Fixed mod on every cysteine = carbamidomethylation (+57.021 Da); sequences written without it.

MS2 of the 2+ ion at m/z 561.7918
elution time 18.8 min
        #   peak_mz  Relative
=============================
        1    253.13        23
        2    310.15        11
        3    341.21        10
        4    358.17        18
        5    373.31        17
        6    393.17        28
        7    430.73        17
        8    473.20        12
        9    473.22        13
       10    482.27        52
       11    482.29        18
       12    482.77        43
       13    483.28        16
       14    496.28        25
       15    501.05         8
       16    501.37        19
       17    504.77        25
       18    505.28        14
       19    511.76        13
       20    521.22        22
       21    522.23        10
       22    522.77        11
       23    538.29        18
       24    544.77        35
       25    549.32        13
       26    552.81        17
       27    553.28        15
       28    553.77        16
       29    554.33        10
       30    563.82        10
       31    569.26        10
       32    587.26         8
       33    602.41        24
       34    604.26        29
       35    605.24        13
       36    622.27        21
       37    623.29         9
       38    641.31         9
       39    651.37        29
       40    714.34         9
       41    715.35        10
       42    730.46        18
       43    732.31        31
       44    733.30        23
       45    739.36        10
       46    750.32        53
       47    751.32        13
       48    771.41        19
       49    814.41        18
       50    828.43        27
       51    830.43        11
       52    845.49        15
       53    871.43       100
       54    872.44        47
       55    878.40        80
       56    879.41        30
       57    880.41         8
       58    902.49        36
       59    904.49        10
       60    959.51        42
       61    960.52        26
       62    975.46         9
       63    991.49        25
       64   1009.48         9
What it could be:
1. YGGDQTQKIL: 99%
Mods: none
Error: -2.4 ppm
Intensity explained: 43%
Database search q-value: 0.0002
Source protein: Soluble lamin-associated protein of 75 kDa (FAM169A, Q9Y6X4)
Position in protein: 58-67
Protein's organism: Homo sapiens
Observed mass: 1121.569 Da
Order not fixed by the main ion series: none
Marked peaks: 878.40 (b8), 750.32 (b7), 959.51 (y9), 902.49 (y8), 732.31 (b7-H2O), 879.41 (b8 M+1), 604.26 (b6-H2O), 393.17 (b4), 828.43 (y7-NH3), 960.52 (y9 M+1), 991.49 (b9), 602.41 (y5), 521.22 (b5), 622.27 (b6), 501.37 (y4), 730.46 (y6), 373.31 (y3), 552.81 (p-H2O++), 845.49 (y7), 751.32 (b7 M+1), 522.23 (b5 M+1), 623.29 (b6 M+1)

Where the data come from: Sample origin: Homo sapiens. Sample conditions: material: neural retina; clinical group: healthy (no visual impairment). The enzyme used for digestion was chymotrypsin. The measurements were made on timsTOF Pro 2. Low-resolution MS/MS; allow 0.5 m/z on fragment masses.